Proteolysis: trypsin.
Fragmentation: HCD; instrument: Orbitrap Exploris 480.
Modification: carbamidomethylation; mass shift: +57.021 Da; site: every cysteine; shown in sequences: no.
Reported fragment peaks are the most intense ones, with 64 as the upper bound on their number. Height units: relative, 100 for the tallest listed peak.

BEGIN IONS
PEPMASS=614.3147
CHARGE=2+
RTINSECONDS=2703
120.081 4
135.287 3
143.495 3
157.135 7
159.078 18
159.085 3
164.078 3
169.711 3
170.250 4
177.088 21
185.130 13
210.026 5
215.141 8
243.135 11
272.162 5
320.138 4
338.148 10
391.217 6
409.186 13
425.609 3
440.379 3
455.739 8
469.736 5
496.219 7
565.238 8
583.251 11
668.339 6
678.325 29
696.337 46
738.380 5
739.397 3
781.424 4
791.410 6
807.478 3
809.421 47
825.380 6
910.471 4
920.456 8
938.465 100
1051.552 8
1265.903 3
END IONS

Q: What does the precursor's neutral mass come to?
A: By the relation M = (m/z − 1.00728) × 2, M is 1226.615 Da.

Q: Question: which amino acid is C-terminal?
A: Serine (S).

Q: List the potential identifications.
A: AEHASSLLELAS
Confidence: confident, 99%

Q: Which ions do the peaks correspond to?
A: 177.088 [y_2]; 338.148 [b_3]; 409.186 [b_4]; 496.219 [b_5]; 583.251 [b_6]; 696.337 [b_7]; 809.421 [b_8]; 938.465 [b_9]; 469.736 [b_9^2]; 1051.552 [b_10]; 159.078 [y_2-H2O]; 272.162 [y_3-H2O]; 320.138 [b_3-H2O]; 565.238 [b_6-H2O]; 678.325 [b_7-H2O]; 791.410 [b_8-H2O]; 920.456 [b_9-H2O]; 668.339 [a_7]; 781.424 [a_8]; 910.471 [a_9]; 157.135 [internal LA-CO]; 185.130 [internal LA]; 215.141 [internal LE-CO]; 243.135 [internal LE]

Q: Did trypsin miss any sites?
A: No missed sites.

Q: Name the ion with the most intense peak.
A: m/z 938.465 is b_9: the first 9 residues (AEHASSLLE), charge 1+.

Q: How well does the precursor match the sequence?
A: The expected m/z is 614.3144, making the error +0.5 ppm.

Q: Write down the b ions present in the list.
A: b3, b4, b5, b6, b7, b8, b9 and b10.